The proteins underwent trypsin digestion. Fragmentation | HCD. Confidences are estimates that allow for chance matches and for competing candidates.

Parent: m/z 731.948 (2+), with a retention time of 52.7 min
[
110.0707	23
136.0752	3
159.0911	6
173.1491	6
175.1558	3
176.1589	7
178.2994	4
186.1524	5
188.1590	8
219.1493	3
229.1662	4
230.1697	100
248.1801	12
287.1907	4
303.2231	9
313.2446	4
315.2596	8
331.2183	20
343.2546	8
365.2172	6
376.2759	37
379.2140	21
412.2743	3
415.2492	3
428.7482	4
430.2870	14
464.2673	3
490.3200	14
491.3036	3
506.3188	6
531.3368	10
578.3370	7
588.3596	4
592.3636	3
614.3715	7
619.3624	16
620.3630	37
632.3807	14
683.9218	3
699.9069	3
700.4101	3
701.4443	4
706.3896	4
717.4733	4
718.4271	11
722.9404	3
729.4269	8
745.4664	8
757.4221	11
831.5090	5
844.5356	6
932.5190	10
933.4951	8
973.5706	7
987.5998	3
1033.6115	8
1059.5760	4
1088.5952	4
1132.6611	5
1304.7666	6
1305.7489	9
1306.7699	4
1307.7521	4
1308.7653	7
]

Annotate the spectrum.
cleaved tag (230.1697), a1 (303.2231), b1 (331.2183), y1 (376.2759), b2-H2O (412.2743), b2 (430.2870), y2 (490.3200), b3 (531.3368), b4-H2O (614.3715), y3 (619.3624), b4 (632.3807), a5 (717.4733), y4 (718.4271), p-H2O++ (722.9404), b5 (745.4664), y5 (831.5090), b6 (844.5356), b7 (973.5706), y7 (1033.6115)

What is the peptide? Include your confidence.
[TMT6plex]-TVTTLVENK[TMT6plex] [secure]

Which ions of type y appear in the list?
y1, y2, y3, y4, y5 and y7.

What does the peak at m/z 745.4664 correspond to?
Ion b5 is the peak at m/z 745.4664: the first 5 residues (TVTTL), charge 1+.

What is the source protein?
Large ribosomal subunit protein eL8 (RPL7A, P62424, Homo sapiens), residues 142 to 150 (shared; other genes: 2).